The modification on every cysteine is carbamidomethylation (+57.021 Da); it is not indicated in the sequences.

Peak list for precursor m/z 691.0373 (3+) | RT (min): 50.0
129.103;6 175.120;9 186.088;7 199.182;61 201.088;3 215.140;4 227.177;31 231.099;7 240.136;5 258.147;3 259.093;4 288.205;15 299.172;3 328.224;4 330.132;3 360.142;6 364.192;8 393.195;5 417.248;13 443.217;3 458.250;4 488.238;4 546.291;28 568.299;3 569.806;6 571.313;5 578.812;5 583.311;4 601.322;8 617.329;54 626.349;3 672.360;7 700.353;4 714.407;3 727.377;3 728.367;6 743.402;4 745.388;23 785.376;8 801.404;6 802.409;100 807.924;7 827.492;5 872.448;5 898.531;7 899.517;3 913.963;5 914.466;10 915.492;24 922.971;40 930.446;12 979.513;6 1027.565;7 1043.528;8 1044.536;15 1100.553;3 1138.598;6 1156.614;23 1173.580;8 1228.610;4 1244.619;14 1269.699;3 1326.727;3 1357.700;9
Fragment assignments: [(175.120, "y1"), (186.088, "int. GQ"), (199.182, "a2"), (201.088, "int. AE"), (215.140, "int. LT"), (227.177, "b2"), (231.099, "int. TE"), (240.136, "int. EK-H2O"), (258.147, "int. EK"), (259.093, "int. EE"), (288.205, "y2"), (299.172, "int. LGQ"), (328.224, "b3"), (330.132, "int. AEE"), (360.142, "int. TEE"), (364.192, "y6-H2O++"), (393.195, "y7-NH3++"), (417.248, "y3"), (443.217, "int. LAEE"), (458.250, "y8++"), (488.238, "int. TEEK"), (546.291, "y4"), (568.299, "b5-H2O"), (569.806, "b10-H2O++"), (578.812, "b10++"), (617.329, "y5"), (626.349, "b11-H2O++"), (714.407, "b6"), (727.377, "y6-H2O"), (728.367, "y6-NH3"), (743.402, "y13++"), (745.388, "y6"), (785.376, "y7-NH3"), (802.409, "y7"), (807.924, "y14++"), (827.492, "b7"), (872.448, "y15++"), (898.531, "b8"), (913.963, "y16-H2O++"), (914.466, "y16-NH3++"), (915.492, "y8"), (922.971, "y16++"), (979.513, "y17++"), (1027.565, "b9"), (1044.536, "y9"), (1138.598, "b10-H2O"), (1156.614, "b10"), (1173.580, "y10"), (1244.619, "y11"), (1269.699, "b11"), (1326.727, "b12"), (1357.700, "y12")]
Putative IDs: {"LLTEEKLAEELGQAEELR": "firm"}
Calculated monoisotopic mass: 2070.0845 Da | Mass error: +2.7 ppm | Bond coverage: 17 of 17 | Species: Homo sapiens | Observed mass: 2070.090 Da

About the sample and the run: The sample analysed here came from Homo sapiens. The proteins had been digested by trypsin. Ions fragmented via HCD.